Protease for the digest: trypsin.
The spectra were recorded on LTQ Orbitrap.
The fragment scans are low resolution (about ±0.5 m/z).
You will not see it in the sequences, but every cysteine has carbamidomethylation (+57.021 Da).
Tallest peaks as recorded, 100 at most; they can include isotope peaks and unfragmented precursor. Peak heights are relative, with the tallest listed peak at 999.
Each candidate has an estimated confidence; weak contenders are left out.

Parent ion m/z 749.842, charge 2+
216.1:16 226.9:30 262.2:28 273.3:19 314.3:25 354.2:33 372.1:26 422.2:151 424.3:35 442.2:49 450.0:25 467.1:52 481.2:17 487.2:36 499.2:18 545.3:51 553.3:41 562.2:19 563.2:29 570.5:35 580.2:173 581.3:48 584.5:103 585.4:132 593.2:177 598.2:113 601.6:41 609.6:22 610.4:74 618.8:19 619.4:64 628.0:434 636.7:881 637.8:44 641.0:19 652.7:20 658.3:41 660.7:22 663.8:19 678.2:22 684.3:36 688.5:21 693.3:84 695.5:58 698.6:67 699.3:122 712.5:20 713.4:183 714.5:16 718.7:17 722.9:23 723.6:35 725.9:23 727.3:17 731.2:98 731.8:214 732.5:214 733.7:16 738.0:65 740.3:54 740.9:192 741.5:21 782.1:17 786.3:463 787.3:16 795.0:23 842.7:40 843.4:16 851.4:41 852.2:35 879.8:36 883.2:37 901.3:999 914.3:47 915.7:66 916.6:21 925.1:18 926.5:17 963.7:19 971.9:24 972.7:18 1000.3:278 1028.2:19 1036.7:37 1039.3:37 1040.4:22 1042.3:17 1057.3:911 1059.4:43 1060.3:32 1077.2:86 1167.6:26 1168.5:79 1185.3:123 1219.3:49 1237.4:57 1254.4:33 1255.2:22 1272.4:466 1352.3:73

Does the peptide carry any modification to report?
No.

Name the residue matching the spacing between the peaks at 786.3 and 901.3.
The separation is 115.0, consistent with aspartate (D) at residue mass 115.0.

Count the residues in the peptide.
The peptide has 13 residues.

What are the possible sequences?
LLSQGVDSNYCDK
ID confidence: very strong, 99%

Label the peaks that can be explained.
mz,ion
262.2,y2
422.2,y3
585.4,y4
699.3,y5
786.3,y6
901.3,y7
1000.3,y8
1057.3,y9
1185.3,y10
593.2,y10++
1272.4,y11
636.7,y11++
693.3,y12++
314.3,b3
442.2,b4
598.2,b6
713.4,b7
914.3,b9
1077.2,b10
1237.4,b11
883.2,y7-H2O
1039.3,y9-H2O
1168.5,y10-NH3
584.5,y10-H2O++
1254.4,y11-H2O
628.0,y11-H2O++
424.3,b4-H2O
580.2,b6-H2O
695.5,b7-H2O
1059.4,b10-H2O
1219.3,b11-H2O
740.9,p-H2O++
714.5,b7 M+1
787.3,y6 M+1

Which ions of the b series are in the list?
b3, b4, b6, b7, b9, b10 and b11.

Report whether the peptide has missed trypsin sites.
Missed cleavages: none.